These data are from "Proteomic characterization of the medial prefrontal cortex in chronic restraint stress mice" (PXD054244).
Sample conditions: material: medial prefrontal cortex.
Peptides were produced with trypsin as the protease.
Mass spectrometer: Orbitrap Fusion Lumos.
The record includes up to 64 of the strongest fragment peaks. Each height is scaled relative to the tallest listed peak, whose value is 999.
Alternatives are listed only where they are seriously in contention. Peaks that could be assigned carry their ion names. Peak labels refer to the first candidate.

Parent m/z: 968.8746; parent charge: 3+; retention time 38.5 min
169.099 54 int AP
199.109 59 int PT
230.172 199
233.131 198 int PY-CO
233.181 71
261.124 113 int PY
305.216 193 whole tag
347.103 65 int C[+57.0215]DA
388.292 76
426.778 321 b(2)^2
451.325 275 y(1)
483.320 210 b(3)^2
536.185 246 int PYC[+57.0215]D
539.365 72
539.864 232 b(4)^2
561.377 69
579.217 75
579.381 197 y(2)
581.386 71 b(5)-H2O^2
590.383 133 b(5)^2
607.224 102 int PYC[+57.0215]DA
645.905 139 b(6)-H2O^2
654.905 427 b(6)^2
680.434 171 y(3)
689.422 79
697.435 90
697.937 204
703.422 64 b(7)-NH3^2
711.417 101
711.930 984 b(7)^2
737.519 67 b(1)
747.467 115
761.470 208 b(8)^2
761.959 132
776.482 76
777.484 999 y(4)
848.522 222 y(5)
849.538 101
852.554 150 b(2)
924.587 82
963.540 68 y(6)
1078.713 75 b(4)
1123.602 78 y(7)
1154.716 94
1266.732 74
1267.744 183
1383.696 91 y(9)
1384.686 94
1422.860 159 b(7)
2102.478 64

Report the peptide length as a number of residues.
The peptide is 17 residues long.

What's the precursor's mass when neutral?
Multiplying (m/z − 1.00728) by 3 gives a neutral mass of 2903.602 Da.

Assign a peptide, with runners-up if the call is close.
- [+304.2071]-K[+304.2071]DLLTENVPYC[+57.0215]DAPTQK[+304.2071]	99%

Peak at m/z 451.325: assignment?
The peak at m/z 451.325 comes from y(1), that is, the last residue (K), charge 1+.

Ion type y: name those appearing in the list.
y1, y2, y3, y4, y5, y6, y7 and y9.

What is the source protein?
Complex III assembly factor LYRM7 (Lyrm7, Q9DA03), residues 87 to 103.